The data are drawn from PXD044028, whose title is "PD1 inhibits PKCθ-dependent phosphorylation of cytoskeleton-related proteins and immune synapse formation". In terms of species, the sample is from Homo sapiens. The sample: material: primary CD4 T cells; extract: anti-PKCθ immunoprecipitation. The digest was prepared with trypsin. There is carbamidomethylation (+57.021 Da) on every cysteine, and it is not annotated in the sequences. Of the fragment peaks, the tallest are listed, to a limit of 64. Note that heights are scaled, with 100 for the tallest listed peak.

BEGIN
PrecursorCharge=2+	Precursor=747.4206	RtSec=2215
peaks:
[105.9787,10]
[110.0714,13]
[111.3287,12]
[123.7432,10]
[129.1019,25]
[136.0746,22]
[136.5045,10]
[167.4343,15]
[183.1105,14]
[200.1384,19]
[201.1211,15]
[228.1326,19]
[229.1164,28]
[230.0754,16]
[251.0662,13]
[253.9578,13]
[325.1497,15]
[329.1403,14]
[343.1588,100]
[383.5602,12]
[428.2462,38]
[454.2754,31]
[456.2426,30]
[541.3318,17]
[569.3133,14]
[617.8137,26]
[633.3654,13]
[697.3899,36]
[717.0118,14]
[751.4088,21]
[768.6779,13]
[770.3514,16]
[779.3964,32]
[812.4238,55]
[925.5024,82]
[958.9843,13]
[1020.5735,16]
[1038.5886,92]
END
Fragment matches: immonium H (110.07) | y1-H2O+ (129.10) | internal NI-CO (200.14) | a2+ (201.12) | internal NI (228.13) | b2+ (229.12) | internal DN (230.08) | b3-H2O+ (325.15) | b3+ (343.16) | a4+ (428.25) | y4+ (454.28) | b4+ (456.24) | b11++ (617.81) | y11++ (633.37) | y6+ (697.39) | y7+ (812.42) | y8+ (925.50) | y9-H2O+ (1020.57) | y9+ (1038.59)
Sequence: LDNILLDKDGHIK
Match confidence: firm, 99%
Precursor error: +1.1 ppm; Intensity explained: 70%; Bond coverage: 8 of 12; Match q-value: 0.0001; Source protein: Protein kinase C theta type (PRKCQ, Q04759); Position in protein: 507-519; Species: Homo sapiens; Neutral mass: 1492.827 Da